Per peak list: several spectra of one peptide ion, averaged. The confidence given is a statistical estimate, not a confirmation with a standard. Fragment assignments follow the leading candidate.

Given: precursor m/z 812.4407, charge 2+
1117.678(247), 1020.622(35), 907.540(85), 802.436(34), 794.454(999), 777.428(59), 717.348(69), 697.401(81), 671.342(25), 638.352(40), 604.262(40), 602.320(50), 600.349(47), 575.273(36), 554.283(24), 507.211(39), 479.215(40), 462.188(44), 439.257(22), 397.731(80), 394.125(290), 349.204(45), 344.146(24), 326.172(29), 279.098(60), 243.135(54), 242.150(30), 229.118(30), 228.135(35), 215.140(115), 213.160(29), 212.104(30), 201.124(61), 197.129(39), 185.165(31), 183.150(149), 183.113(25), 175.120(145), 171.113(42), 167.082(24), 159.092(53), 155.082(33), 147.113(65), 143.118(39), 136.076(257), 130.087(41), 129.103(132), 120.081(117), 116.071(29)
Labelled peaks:
ion	m/z
immonium Y	136.076
int VA-CO	143.118
int PG	155.082
int VA	171.113
y1+	175.120
int TV-H2O	183.113
int TV	201.124
int DL	229.118
b2+	279.098
int DLP	326.172
int DDL	344.146
y7++	349.204
b3+	394.125
y8++	397.731
int DLPL	439.257
a4+	479.215
b4+	507.211
y6+	600.349
b5+	604.262
y7+	697.401
b6+	717.348
y8-NH3+	777.428
y8+	794.454
y9+	907.540
y10+	1020.622
y11+	1117.678
Peptide call: YDDLPLLPPPGTVAR
Match confidence: 99%
Lower-ranked matches: nothing close
Calculated monoisotopic mass: 1622.8668 Da
Protein's organism: Escherichia coli
Stretches of unproven order: Y1-D2, P10-A14

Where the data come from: The sample analysed here came from Escherichia coli. Acquired with HCD fragmentation.